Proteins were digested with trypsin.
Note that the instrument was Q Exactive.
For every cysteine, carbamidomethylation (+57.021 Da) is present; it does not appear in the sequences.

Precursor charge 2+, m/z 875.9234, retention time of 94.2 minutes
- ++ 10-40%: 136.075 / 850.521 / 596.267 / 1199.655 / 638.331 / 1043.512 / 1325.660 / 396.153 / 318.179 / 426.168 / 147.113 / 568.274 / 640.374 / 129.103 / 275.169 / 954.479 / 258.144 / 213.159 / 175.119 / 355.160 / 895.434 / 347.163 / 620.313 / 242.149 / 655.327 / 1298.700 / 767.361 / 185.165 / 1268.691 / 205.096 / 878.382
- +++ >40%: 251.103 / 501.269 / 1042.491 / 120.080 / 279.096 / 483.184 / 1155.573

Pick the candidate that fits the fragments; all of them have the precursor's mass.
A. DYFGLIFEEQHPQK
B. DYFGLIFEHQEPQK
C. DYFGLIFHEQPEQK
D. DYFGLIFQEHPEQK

D - DYFGLIFQEHPEQK. A count of matched b and y ions gives 10 for A, 11 for B, 11 for C and 13 for D.

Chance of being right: 99%
Ions assigned: {"120.080": "immonium F", "129.103": "y1-H2O", "136.075": "immonium Y", "147.113": "y1", "205.096": "int(FG)", "251.103": "a2", "258.144": "y2-NH3", "275.169": "y2", "279.096": "b2", "318.179": "int(FGL)", "355.160": "int(PEQ)", "426.168": "b3", "483.184": "b4", "501.269": "y4", "568.274": "a5", "596.267": "b5", "620.313": "y5-H2O", "638.331": "y5", "767.361": "y6", "878.382": "y7-NH3", "895.434": "y7", "1042.491": "y8", "1155.573": "y9", "1325.660": "y11"}